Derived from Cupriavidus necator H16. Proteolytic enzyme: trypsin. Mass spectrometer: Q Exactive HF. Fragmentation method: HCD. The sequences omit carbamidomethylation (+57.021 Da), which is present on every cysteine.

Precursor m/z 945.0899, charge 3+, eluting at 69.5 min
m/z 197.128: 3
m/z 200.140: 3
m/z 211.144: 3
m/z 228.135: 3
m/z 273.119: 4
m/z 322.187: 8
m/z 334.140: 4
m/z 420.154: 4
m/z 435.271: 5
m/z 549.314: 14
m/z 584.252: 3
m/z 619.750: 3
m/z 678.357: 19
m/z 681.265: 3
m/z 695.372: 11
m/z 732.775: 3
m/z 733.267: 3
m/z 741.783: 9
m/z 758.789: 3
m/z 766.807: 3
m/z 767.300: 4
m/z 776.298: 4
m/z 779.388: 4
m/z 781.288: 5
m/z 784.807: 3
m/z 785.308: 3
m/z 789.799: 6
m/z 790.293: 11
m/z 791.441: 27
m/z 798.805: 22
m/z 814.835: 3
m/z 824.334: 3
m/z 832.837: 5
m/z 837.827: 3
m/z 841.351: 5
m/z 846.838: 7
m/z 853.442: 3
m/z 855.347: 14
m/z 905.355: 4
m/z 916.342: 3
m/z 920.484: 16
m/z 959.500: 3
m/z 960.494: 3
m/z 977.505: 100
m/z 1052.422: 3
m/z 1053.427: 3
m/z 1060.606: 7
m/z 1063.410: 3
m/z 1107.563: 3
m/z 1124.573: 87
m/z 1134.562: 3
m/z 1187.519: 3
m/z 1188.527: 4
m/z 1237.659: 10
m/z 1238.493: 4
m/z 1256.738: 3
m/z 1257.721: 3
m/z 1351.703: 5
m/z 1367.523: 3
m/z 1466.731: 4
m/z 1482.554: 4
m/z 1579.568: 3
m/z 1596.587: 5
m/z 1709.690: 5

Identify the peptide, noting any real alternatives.
TGNM[Oxidation]NFSHFGEEN[Deamidated]NLFGELENLFR
Probability: 0.99

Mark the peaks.
y2: 322.187
y3: 435.271
y4: 549.314
y5: 678.357
y6: 791.441
y7: 920.484
y8: 977.505
y9: 1124.573
y10: 1237.659
y11: 1351.703
y12: 1466.731
b3: 273.119
b4: 420.154
b6: 681.265
b8: 905.355
b9: 1052.422
b11: 1238.493
b11++: 619.750
b12: 1367.523
b13: 1482.554
b13++: 741.783
b14++: 798.805
b15: 1709.690
b15++: 855.347
y8-H2O: 959.500
b13-H2O++: 732.775
b13-NH3++: 733.267
b14-NH3: 1579.568
b14-H2O++: 789.799
b14-NH3++: 790.293
b15-NH3++: 846.838
internal-NL-CO: 200.140
internal-NL: 228.135
internal-FGE: 334.140
b9 iso1: 1053.427

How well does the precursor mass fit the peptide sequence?
Against the calculated m/z of 945.0889, the error is +1.0 ppm.

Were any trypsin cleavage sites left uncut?
No site was missed.

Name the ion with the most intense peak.
That peak, m/z 977.505, is y8: the last 8 residues (GELENLFR), charge 1+.